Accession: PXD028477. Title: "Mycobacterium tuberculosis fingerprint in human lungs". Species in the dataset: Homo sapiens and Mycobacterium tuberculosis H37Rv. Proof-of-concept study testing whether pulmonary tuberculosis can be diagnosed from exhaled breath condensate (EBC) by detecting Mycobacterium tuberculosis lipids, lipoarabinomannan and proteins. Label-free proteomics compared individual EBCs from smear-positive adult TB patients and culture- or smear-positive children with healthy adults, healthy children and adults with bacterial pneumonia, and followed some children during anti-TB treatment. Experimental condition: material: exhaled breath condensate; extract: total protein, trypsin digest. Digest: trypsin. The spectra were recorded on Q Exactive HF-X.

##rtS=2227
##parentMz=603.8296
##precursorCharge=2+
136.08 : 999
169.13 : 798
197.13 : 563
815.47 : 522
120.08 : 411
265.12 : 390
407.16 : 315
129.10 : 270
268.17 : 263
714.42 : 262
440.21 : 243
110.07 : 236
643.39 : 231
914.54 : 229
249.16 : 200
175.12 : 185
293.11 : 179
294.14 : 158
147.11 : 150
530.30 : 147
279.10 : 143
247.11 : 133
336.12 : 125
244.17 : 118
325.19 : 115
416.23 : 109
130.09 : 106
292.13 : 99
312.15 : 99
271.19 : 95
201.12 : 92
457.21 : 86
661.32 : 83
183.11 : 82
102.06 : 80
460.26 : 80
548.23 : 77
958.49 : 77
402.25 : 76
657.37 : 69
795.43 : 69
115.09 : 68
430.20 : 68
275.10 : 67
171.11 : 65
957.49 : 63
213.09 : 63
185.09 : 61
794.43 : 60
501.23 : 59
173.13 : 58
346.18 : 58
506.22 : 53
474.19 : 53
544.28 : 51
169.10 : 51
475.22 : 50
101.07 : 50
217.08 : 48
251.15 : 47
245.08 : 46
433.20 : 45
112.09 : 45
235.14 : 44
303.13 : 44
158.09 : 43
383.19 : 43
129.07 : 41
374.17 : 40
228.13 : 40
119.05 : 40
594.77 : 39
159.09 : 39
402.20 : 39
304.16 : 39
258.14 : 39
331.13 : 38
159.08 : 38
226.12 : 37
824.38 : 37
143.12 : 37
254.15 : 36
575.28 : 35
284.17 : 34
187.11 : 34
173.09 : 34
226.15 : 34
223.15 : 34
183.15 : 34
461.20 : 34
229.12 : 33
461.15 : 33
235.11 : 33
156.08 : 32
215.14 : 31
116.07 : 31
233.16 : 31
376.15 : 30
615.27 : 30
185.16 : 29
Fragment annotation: 175.12 [y1], 402.25 [y3], 530.30 [y4], 643.39 [y5], 714.42 [y6], 815.47 [y7], 914.54 [y8], 293.11 [b2], 158.09 [y1-NH3], 275.10 [b2-H2O], 374.17 [b3-H2O], 475.22 [b4-H2O], 102.06 [a1], 265.12 [a2], 101.07 [immonium Q], 112.09 [immonium R-NH3], 136.08 [immonium Y]
Peptide candidates: {"EYVTALQNLR": "99%"}
Modified residues: none
Mass error: +3.5 ppm
Intensity explained: 32%
Bond coverage: 7 of 9
Protein: Serotransferrin (TF, Q29443)
Position in protein: 341-350
Species: Bos taurus
Precursor neutral mass: 1205.645 Da